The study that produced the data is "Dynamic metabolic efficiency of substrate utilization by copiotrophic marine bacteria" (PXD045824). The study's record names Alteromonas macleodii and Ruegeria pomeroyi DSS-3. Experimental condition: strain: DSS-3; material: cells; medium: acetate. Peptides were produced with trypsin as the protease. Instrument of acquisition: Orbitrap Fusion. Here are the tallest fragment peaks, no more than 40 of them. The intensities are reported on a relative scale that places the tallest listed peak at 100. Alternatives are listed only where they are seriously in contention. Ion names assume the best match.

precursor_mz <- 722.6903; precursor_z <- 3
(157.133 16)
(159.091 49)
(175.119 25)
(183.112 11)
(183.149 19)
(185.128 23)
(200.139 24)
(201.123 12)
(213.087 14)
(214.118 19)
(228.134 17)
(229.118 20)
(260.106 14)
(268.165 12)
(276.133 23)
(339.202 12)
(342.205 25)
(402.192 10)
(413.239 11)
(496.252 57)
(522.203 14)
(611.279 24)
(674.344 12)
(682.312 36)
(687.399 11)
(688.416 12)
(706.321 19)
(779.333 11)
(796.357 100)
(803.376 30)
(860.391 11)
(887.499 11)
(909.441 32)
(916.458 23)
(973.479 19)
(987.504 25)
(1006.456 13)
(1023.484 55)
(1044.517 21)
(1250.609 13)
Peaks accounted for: 796.357 y7, 496.252 y4, 1023.484 y9, 682.312 y6, 909.441 y8, 803.376 b7, 175.119 y1, 200.139 int. NI-CO, 611.279 y5, 276.133 int. FQ, 916.458 b8, 185.128 b2, 1044.517 b10, 973.479 b9, 706.321 b6, 214.118 int. VN, 228.134 int. NI, 157.133 a2, 213.087 int. DP, 522.203 int. FQMD, 260.106 int. QM, 1250.609 y12, 1006.456 y9-NH3, 339.202 int. PIGA, 268.165 int. PIG, 779.333 y7-NH3
Match: IAFQMDPIGAVNINADSSFR
Posterior probability: 0.99
Not ruled out: nothing close
Calculated mass: 2165.0575 Da; Share of listed intensity explained: 74%; Bonds covered: 13 of 19; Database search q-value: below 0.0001; Protein: Glutathione synthetase (gshB, Q5LWE1); Taxon: Ruegeria pomeroyi; Neutral mass: 2165.049 Da; Order taken from the database: I1-A2, F3-D6, S17-F19